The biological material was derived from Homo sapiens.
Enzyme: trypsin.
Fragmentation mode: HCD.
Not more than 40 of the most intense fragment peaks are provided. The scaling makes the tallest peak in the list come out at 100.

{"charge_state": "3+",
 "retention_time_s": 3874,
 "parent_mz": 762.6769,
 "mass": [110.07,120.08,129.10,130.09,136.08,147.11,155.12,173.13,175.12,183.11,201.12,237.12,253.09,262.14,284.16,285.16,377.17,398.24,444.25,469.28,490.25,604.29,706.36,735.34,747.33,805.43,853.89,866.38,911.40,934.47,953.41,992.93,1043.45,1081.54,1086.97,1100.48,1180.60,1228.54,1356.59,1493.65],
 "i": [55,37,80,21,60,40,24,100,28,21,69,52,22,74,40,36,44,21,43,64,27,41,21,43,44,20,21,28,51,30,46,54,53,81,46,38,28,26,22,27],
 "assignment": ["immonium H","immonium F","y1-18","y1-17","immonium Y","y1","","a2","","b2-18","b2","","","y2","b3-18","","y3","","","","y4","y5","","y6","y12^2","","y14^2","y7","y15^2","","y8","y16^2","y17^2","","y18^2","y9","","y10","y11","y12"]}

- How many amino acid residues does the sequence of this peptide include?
  The peptide has 19 residues.

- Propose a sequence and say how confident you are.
  LSTYDNVHQQFSMMNLDDK (almost certain, 99%)
Apparently also in the isolation window: TDKVFEVMLATDR, 2+, precursor 762.89. Ions: 175.12 = y1; 444.25 = b4; 706.36 = y6; 805.43 = y7; 934.47 = y8; 1081.54 = y9; 1180.60 = y10